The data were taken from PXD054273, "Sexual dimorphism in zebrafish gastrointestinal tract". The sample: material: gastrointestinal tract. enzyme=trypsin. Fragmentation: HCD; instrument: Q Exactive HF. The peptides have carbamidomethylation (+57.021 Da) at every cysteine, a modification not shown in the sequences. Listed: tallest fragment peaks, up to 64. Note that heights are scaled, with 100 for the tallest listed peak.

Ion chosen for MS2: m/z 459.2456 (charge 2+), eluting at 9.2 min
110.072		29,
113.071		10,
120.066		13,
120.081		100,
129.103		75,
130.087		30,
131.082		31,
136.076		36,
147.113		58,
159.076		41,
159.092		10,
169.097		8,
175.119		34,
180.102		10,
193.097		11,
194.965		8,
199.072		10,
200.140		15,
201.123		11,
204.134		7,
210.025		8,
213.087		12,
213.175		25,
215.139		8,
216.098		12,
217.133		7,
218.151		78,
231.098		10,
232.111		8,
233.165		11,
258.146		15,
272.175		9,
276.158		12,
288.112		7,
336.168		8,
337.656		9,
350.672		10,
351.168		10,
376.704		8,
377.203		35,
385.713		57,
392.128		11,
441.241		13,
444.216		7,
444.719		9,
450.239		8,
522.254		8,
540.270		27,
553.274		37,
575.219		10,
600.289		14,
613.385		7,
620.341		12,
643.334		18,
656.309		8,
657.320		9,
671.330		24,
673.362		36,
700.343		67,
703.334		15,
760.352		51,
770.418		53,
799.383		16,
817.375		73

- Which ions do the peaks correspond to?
  120.081: imm. F, 129.103: y1-H2O, 130.087: y1-NH3, 147.113: y1, 200.140: y2-H2O, 201.123: y2-NH3, 217.133: a2, 218.151: y2, 350.672: b6²⁺, 376.704: y7-H2O²⁺, 377.203: y7-NH3²⁺, 385.713: y7²⁺, 450.239: precursor-H2O²⁺, 553.274: internal PSRPD, 673.362: y6, 700.343: b6, 770.418: y7

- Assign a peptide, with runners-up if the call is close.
  FPSRPDAK (fairly confident)
Likely interfering peptide: TGGYYTEK, 2+, precursor 459.71. Ions: 159.076: b2, 216.098: b3, 276.158: y2, 540.270: y4, 703.334: y5, 760.352: y6, 817.375: y7